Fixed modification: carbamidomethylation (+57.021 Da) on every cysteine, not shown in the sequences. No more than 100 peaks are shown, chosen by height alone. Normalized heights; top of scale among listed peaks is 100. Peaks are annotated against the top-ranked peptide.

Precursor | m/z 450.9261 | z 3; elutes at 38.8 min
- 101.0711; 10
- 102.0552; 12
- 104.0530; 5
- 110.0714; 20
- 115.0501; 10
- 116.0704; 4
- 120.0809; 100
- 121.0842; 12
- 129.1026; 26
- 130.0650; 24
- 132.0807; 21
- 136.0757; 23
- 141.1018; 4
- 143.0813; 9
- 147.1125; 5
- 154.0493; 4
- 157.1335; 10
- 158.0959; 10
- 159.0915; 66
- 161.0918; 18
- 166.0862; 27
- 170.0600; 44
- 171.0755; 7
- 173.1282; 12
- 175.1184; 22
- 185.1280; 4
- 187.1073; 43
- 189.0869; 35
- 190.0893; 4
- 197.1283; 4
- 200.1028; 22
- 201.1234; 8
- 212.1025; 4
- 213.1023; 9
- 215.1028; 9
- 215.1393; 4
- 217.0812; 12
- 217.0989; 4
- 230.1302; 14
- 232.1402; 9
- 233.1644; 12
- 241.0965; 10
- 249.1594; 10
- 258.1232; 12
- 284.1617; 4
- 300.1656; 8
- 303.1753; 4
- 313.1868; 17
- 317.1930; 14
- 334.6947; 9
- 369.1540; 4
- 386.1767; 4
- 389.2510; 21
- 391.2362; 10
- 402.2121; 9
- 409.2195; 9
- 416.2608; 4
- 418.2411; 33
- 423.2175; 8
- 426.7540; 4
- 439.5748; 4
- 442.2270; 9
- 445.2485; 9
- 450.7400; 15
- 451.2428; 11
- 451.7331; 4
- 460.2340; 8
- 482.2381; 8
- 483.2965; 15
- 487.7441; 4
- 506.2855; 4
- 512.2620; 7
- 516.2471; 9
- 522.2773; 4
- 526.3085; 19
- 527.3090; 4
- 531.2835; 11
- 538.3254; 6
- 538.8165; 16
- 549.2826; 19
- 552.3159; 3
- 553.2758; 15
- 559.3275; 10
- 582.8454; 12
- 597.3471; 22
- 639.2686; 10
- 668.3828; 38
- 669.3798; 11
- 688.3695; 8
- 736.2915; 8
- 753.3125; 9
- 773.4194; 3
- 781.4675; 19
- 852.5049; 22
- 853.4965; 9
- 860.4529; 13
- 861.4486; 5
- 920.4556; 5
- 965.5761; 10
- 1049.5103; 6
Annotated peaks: 147.1125 = y1 +K; 389.2510 = y2 +K[GG]; 526.3085 = y3 +H; 597.3471 = y4 +A; 668.3828 = y5 +A; 334.6947 = y5^2; 781.4675 = y6 +I; 391.2362 = y6^2; 852.5049 = y7 +A; 426.7540 = y7^2; 483.2965 = y8^2 +L; 582.8454 = y10^2 +AQ; 258.1232 = b2 +WA; 386.1767 = b3 +Q; 129.1026 = y1-H2O; 418.2411 = y7-NH3^2; 538.8165 = y9-NH3^2; 369.1540 = b3-NH3; 482.2381 = b4-NH3; 553.2758 = b5-NH3; 230.1302 = a2; 445.2485 = prec-NH3^3; 313.1868 = int. AQL; 451.2428 = int. AHK[GG]; 522.2773 = int. AAHK[GG]; 101.0711 = Q immonium; 110.0714 = H immonium; 159.0915 = W immonium; 527.3090 = y3 iso1
Putative peptide: WAQLAIAAHK[GG]K (99%)
PTMs: a diglycine remnant of ubiquitin on K10 | Chemical formula: C62H99N19O15 | Calculated monoisotopic mass: 1349.7568 Da | Error: -0.2 ppm | Intensity explained: 35% | Bonds covered: 10 of 10 | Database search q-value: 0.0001 | Protein's organism: Mus musculus

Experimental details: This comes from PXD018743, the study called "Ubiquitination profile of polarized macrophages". The analysed material came from Mus musculus. Sample details: material: macrophages; treatment: vehicle (PBS); extract: K-ε-GG ubiquitin remnant peptide enrichment. Digestion of the proteins employed trypsin. These are HCD spectra acquired on Q Exactive.